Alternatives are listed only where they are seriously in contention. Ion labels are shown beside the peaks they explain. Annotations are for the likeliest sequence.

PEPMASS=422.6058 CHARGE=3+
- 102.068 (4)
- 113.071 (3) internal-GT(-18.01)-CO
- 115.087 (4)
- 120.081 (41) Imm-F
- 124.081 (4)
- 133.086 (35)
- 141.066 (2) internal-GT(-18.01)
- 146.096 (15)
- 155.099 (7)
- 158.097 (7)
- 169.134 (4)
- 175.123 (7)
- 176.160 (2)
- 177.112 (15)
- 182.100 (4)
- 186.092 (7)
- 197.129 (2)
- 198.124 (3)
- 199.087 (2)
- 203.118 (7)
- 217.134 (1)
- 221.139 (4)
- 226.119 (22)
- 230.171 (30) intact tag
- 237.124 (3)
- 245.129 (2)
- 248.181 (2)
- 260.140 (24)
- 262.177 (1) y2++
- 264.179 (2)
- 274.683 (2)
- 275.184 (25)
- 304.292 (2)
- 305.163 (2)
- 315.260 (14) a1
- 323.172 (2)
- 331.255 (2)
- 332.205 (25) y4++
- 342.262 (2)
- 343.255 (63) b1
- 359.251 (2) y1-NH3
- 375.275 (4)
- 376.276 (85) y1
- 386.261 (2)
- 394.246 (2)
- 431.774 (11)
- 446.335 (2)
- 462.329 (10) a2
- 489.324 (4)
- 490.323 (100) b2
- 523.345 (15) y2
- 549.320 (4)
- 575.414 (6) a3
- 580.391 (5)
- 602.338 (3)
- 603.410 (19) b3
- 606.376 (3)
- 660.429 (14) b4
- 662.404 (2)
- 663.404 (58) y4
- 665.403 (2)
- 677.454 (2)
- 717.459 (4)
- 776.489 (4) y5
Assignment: (+229.16)-IFIGT(-18.01)FK(+229.16)
Probability correct: 90%
Also possible: nothing close
Molecular formula: C58[13C]8H102N10[15N]2O12
Theoretical neutral mass: 1264.7949 Da
Precursor error: +0.5 ppm
Explained intensity: 64%
Bonds covered: 6 of 6
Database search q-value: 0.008
Neutral mass: 1264.796 Da
Order not fixed by the main ion series: none

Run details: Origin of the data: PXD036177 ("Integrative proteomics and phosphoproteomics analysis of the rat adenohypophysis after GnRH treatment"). Material from Rattus norvegicus was analysed. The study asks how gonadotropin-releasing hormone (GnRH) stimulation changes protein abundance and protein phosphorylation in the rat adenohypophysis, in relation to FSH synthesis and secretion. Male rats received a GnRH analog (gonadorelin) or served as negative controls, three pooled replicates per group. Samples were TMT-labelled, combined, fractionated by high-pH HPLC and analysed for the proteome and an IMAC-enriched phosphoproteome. Sample details: material: adenohypophysis; multiplexed conditions: negative control and GnRH (gonadorelin) treated. enzyme=trypsin. MS/MS on Q Exactive HF, fragmentation by HCD.